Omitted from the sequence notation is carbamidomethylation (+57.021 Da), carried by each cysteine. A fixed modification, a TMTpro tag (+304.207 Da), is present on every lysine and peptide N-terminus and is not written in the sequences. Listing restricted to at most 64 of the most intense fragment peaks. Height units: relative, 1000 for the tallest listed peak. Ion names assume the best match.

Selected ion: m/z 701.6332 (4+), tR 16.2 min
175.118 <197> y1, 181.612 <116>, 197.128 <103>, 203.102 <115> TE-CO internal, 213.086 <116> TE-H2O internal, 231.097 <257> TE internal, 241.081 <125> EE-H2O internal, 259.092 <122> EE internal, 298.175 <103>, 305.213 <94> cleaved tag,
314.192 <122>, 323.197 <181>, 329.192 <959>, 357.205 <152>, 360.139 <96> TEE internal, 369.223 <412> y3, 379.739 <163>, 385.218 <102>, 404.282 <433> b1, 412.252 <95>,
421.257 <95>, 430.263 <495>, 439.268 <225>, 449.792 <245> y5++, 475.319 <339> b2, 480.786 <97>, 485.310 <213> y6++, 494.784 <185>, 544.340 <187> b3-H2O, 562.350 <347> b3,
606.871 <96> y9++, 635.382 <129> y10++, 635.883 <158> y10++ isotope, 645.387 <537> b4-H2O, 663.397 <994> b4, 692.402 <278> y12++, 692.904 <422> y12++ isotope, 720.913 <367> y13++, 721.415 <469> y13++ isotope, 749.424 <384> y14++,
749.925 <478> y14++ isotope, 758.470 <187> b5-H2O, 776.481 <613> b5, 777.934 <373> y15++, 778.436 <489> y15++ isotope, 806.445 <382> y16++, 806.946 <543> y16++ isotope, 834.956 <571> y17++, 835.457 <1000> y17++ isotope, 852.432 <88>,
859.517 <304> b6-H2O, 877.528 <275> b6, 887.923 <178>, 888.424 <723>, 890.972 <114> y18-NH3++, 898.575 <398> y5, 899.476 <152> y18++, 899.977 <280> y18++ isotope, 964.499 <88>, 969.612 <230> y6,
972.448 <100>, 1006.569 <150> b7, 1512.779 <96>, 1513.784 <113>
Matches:
1. VASTLTEEGGGGGGGGGSVAPKPPR (99%)
Modifications: only the fixed ones; Calculated mass: 2802.5121 Da; Backbone bonds with an ion: 19 of 24; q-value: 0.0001; Protein's organism: Homo sapiens; Observed mass: 2802.504 Da; Order not shown by the fragments: G17-V19, P21-K22

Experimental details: Organism: Homo sapiens. Recorded for this sample: material: Merkel cell carcinoma cells. Proteolytic enzyme: trypsin. Fragmentation: HCD; instrument: Orbitrap Eclipse.